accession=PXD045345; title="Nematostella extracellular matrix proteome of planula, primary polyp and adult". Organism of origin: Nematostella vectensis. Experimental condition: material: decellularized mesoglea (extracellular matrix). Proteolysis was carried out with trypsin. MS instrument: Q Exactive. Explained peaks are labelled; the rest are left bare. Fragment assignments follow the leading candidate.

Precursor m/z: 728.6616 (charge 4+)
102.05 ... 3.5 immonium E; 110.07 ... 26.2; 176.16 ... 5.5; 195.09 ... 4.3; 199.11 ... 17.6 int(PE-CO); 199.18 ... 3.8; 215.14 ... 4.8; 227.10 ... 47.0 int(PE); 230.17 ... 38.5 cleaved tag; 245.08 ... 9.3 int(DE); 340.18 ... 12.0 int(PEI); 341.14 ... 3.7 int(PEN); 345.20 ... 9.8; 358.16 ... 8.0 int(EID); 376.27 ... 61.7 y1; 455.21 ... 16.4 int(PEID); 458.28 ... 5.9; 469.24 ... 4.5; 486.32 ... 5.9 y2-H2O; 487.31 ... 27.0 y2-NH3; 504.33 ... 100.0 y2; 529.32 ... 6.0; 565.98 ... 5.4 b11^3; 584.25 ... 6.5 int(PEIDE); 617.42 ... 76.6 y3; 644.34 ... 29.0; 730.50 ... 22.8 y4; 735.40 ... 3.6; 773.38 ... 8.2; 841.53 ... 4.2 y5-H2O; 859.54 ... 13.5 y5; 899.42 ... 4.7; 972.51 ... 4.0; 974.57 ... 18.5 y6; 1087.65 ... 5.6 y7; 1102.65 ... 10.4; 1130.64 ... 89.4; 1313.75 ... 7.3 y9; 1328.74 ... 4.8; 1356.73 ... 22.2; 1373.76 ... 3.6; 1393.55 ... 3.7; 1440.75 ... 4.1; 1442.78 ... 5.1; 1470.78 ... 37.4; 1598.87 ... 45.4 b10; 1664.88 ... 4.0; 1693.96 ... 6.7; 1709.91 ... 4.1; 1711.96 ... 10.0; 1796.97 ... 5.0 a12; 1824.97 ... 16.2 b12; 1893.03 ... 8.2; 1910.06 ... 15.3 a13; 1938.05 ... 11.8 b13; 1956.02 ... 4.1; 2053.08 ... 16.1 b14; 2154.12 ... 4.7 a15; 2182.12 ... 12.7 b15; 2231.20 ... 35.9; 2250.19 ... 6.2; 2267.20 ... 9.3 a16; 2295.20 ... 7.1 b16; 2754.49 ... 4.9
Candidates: {"DLADEK(tmt)PENK(tmt)PEIDELLQK(tmt)": 0.99}
Calculated monoisotopic mass: 2910.6159 Da | Share of listed intensity explained: 63% | Backbone bonds with an ion: 9 of 18 | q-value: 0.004 | From protein: Spectrin beta chain (NEMVEDRAFT_v1g165235, A7S1C0) | Protein's organism: Nematostella vectensis | Precursor neutral mass: 2910.617 Da | Stretches of unproven order: D1-K10